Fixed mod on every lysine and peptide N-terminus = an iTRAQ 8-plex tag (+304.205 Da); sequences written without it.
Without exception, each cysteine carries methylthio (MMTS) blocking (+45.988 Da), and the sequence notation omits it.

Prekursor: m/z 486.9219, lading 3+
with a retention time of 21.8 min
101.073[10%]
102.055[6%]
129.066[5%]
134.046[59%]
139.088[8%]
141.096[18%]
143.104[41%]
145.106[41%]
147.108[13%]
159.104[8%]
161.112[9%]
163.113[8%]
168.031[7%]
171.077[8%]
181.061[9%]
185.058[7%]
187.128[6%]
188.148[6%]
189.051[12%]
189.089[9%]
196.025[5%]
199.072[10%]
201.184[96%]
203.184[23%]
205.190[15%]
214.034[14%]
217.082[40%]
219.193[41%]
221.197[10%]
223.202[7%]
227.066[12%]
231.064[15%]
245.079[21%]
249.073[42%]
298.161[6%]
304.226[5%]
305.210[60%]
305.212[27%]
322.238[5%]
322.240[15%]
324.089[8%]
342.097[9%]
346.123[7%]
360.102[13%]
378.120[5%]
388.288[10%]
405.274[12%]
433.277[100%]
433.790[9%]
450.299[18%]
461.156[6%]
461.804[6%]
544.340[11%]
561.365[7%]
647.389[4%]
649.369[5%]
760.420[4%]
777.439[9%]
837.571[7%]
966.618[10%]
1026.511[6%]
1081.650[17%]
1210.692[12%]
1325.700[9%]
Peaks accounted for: [(134.046, "y1 +D"), (249.073, "y2 +D"), (378.120, "y3 +E"), (433.277, "b1 +Q"), (966.618, "b3 +KT"), (1081.650, "b4 +D"), (1210.692, "b5 +E"), (1325.700, "b6 +D"), (231.064, "y2-H2O"), (360.102, "y3-H2O"), (405.274, "a1"), (837.571, "a2"), (346.123, "internal TDE"), (461.156, "internal TDED"), (102.055, "imm E"), (305.212, "whole tag")]
Suggested sequence: QKTDEDD [98%]
Chemical formula: C46[13C]14H99N15[15N]2O24
Calculated monoisotopic mass: 1457.7459 Da
Error: -1.4 ppm
Bonds covered: 5 of 6
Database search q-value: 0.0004
Source protein: Prothymosin alpha (PTMA, P06454)
Residues: 105-111
Taxon: Homo sapiens
Order not fixed by the main ion series: K2-T3

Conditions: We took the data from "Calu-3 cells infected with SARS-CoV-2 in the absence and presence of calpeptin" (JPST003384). The sample derives from Homo sapiens. Experimental condition: strain: Calu-3; material: cells. Enzymatic digestion was performed using trypsin. MS/MS acquired on TripleTOF 5600.